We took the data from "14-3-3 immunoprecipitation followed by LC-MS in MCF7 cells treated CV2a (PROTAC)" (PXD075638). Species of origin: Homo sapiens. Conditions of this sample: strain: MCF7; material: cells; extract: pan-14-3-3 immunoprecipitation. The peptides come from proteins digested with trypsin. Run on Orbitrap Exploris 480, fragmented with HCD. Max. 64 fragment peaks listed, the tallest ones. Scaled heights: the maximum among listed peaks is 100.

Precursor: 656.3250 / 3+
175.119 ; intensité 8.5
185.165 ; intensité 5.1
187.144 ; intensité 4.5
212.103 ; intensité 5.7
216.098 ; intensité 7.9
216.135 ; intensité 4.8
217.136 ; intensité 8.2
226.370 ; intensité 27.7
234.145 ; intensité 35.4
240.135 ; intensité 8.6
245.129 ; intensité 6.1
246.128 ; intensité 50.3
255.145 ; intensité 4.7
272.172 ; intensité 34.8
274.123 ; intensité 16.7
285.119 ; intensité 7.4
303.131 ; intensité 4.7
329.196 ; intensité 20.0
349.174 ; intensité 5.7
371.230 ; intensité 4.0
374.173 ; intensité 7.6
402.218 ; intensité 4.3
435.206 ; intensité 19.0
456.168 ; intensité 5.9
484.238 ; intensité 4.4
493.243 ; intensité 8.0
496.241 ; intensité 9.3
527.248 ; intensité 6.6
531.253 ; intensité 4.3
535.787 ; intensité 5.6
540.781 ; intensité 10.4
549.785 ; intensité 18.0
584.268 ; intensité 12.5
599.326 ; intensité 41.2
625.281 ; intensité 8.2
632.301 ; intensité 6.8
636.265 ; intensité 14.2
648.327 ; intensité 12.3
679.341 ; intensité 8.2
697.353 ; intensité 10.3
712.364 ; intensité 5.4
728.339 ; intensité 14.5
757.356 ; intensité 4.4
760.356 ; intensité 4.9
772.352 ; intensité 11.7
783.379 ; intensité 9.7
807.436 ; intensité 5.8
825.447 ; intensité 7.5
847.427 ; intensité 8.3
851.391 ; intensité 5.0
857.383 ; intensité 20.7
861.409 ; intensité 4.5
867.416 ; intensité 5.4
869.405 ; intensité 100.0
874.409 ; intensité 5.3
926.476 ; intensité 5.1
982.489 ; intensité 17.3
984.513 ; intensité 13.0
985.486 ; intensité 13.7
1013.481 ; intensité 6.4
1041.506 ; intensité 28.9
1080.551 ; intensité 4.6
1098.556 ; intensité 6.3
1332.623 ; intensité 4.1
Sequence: C[Carbamidomethyl]IKPNDEKLPFEFDSK
Confidence: high
Source protein: Unconventional myosin-Vc (MYO5C, Q9NQX4); Position in protein: 649-664; Species: Homo sapiens; Observed mass: 1965.953 Da
Peak labels:
234.145: y2
349.174: y3
496.241: y4
625.281: y5
772.352: y6
869.405: y7
435.206: y7^2+
982.489: y8
783.379: y13^2+
847.427: y14^2+
274.123: b2
402.218: b3
728.339: b6
857.383: b7
985.486: b8
493.243: b8^2+
1098.556: b9
549.785: b9^2+
867.416: b14^2+
216.135: y2-H2O
851.391: y7-H2O
484.238: b8-H2O^2+
1080.551: b9-H2O
540.781: b9-H2O^2+
246.128: a2
212.103: int(PN)
217.136: int(PF-CO)
245.129: int(PF)
371.230: int(EKL)
374.173: int(PFE)
584.268: int(PNDEK)
636.265: int(PFEFD)
697.353: int(PNDEKL)
Likely interfering peptide: SQSLPNSLDYTQTSDPGR/3 at m/z 655.98, with y1 175.119, b2 216.098, b3 303.131, y3 329.196, y5 531.253, y6 632.301, y7 760.356, y8 861.409